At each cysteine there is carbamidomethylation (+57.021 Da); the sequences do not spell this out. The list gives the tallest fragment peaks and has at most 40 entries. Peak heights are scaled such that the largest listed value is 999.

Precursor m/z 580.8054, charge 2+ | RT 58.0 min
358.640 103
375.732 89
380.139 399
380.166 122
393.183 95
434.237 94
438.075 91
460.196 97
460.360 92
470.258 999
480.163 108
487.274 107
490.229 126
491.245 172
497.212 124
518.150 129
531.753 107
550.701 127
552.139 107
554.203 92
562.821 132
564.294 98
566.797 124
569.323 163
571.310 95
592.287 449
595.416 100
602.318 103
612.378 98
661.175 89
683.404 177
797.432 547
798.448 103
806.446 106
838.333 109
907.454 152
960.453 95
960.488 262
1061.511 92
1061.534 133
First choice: VTYDLVPEPK
Posterior probability: 99%
Mods: none
Elemental formula: C54H85N11O17
Calculated monoisotopic mass: 1159.6125 Da
Error: -14.0 ppm
Explained intensity: 49%
Neutral mass: 1159.596 Da
Peptide ends: one end was not made by the enzyme
Order not shown by the fragments: D4-L5, P7-K10
Annotation: internal TYD 380.139, y4 470.258, internal YDLV 491.245, a5 564.294, y5 569.323, b5 592.287, y7 797.432, y8 960.488, y9 1061.534

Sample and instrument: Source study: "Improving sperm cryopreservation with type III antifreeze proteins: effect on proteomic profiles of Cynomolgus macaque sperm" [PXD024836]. Proteolysis was carried out with trypsin. Spectra were acquired on timsTOF Pro.